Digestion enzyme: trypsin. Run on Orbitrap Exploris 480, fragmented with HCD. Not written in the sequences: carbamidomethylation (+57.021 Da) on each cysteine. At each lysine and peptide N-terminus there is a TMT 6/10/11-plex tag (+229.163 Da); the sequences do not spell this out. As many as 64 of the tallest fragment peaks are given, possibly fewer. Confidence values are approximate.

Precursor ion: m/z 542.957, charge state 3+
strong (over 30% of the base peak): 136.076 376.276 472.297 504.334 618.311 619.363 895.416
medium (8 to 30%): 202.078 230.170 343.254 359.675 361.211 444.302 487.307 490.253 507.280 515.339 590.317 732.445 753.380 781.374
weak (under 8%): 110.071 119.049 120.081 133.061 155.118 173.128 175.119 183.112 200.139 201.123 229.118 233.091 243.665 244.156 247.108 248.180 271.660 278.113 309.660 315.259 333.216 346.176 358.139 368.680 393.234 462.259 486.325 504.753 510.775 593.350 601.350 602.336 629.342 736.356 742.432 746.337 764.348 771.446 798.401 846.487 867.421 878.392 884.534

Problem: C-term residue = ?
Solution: The residue is lysine (K).

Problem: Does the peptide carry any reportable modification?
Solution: No, nothing to report.

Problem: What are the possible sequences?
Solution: {"MEQYNIDQK": "near certain"}

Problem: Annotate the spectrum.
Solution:
- immonium Y, 136.08
- int. ID-CO, 201.12
- int. ID, 229.12
- cleaved tag, 230.17
- y2-NH3++, 244.16
- int. YN, 278.11
- a1+, 333.22
- b1+, 361.21
- y1+, 376.28
- a2+, 462.26
- y2-H2O+, 486.33
- y2-NH3+, 487.31
- b2+, 490.25
- y2+, 504.33
- a3+, 590.32
- y3-H2O+, 601.35
- y3-NH3+, 602.34
- b3+, 618.31
- y3+, 619.36
- y4+, 732.45
- a4+, 753.38
- b4-NH3+, 764.35
- b4+, 781.37
- y5+, 846.49
- a5+, 867.42
- b5-NH3+, 878.39
- b5+, 895.42

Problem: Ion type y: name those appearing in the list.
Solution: y1, y2, y3, y4 and y5.

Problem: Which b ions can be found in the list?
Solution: b1, b2, b3, b4 and b5.

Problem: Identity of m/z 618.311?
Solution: For m/z 618.311, the assignment is b3+: the first 3 residues (MEQ), charge 1+.